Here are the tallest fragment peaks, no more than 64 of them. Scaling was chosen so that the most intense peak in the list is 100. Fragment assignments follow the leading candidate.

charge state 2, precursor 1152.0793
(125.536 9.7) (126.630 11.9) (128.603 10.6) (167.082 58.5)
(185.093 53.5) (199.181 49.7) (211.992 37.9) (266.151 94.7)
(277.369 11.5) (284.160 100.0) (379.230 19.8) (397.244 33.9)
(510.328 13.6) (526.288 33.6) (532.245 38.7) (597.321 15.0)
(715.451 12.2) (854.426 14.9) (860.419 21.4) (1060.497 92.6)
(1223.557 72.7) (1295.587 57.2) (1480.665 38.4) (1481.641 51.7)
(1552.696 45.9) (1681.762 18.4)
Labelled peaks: 532.245: y5; 860.419: y8; 1060.497: y10; 1223.557: y11; 1480.665: y14; 510.328: b5; 199.181: a2; 266.151: int. PSV-H2O; 284.160: int. PSV; 397.244: int. IPSV; 526.288: int. PSVLE; 597.321: int. PSVLEA
Top hit: LIPSVLEAGEAYGE(+14.02)TNIGNGER
Confidence: 40%

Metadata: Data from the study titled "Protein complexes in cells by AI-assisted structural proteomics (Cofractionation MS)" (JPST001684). Species: Bacillus subtilis subsp. subtilis str. 168. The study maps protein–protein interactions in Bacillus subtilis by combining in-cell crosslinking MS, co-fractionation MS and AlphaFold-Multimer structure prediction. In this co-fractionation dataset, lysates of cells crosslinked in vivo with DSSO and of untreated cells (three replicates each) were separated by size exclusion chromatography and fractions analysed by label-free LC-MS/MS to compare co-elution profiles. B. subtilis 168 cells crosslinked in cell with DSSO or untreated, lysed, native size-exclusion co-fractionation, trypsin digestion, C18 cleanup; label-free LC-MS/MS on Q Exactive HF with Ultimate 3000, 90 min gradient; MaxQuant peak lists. Recorded for this sample: strain: 168. Digestion of the proteins employed trypsin.